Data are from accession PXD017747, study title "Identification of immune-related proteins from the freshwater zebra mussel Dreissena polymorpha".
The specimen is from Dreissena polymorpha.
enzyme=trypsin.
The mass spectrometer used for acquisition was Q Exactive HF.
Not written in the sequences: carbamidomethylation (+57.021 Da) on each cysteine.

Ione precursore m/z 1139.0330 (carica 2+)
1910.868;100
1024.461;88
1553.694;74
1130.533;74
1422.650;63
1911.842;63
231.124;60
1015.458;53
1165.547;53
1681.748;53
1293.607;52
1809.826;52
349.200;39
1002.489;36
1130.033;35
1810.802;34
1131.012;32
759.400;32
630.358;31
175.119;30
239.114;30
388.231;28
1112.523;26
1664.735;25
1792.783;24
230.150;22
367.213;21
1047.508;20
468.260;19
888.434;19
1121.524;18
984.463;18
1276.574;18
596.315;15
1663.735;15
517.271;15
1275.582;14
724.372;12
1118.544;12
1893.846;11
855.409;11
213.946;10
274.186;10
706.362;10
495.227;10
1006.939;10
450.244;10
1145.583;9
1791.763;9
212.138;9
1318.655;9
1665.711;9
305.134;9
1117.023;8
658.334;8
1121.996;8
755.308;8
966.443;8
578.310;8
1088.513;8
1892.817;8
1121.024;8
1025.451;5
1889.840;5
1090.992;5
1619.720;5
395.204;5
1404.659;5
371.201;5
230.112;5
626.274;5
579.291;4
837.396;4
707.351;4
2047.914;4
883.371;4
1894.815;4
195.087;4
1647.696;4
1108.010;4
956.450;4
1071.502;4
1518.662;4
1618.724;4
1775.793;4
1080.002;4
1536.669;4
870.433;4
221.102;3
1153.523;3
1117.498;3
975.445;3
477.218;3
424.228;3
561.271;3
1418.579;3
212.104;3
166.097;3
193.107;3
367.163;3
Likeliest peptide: TKHTQQMEQYNEELENVR
Certainty: almost certain, 99%
Modified residues: none | Molecular formula: C94H149N29O35S | Explained intensity: 75% | Backbone bonds with an ion: 17 of 17 | Observed mass: 2276.051 Da | Residues whose order the peaks leave open: none
Assignments: 175.119 -> y1; 212.104 -> internal TQ-H2O; 212.138 -> b2-H2O; 221.102 -> internal HT-H2O; 230.112 -> internal TQ; 230.150 -> b2; 239.114 -> internal HT; 274.186 -> y2; 349.200 -> b3-H2O; 367.213 -> b3; 371.201 -> y3-NH3; 388.231 -> y3; 450.244 -> b4-H2O; 468.260 -> b4; 517.271 -> y4; 578.310 -> b5-H2O; 579.291 -> b5-NH3; 596.315 -> b5; 630.358 -> y5; 706.362 -> b6-H2O; 707.351 -> b6-NH3; 724.372 -> b6; 759.400 -> y6; 837.396 -> b7-H2O; 855.409 -> b7; 870.433 -> y7-H2O; 888.434 -> y7; 966.443 -> b8-H2O; 984.463 -> b8; 1002.489 -> y8; 1015.458 -> y16-H2O²⁺; 1024.461 -> y16²⁺; 1080.002 -> y17-NH3²⁺; 1088.513 -> y17²⁺; 1112.523 -> b9; 1130.033 -> parent-H2O²⁺; 1130.533 -> parent-NH3²⁺; 1165.547 -> y9; 1275.582 -> b10; 1276.574 -> y10-NH3; 1293.607 -> y10; 1404.659 -> y11-H2O; 1422.650 -> y11; 1518.662 -> b12; 1536.669 -> y12-NH3; 1553.694 -> y12; 1619.720 -> a13; 1647.696 -> b13; 1663.735 -> y13-H2O; 1664.735 -> y13-NH3; 1681.748 -> y13; 1792.783 -> y14-NH3; 1809.826 -> y14; 1889.840 -> b15; 1893.846 -> y15-NH3; 1910.868 -> y15; 2047.914 -> y16